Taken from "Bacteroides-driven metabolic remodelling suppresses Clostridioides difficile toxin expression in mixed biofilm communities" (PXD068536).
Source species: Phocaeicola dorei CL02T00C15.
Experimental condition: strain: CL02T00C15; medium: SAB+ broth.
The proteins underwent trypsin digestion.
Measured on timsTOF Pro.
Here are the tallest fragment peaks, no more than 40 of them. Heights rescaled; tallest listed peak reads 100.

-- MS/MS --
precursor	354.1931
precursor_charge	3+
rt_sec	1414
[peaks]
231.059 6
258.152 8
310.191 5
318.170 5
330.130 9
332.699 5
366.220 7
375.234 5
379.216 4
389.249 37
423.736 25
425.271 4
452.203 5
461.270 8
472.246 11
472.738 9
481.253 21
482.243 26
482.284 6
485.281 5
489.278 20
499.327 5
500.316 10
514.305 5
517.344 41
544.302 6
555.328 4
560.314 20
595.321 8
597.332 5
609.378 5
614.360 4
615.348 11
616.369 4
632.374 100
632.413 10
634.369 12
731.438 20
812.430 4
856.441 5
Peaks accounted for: y3 +LTR 389.249; y4 +K 517.344; y5 +D 632.374; y6 +V 731.438; y6^2 366.220; y7^2 +D 423.736; y8^2 +D 481.253; b3 +VDD 330.130; y2-H2O 258.152; y4-H2O 499.327; y4-NH3 500.316; y5-H2O 614.360; y5-NH3 615.348; y8-H2O^2 472.246; y8-NH3^2 472.738; internal-DD 231.059
Shortlist:
1. VDDVDKLTR, high
Elemental formula: C44H77N13O17
Monoisotopic mass: 1059.5560 Da
Share of listed intensity explained: 64%
Bond coverage: 6 of 8
Residues the ladder does not order: L7-R9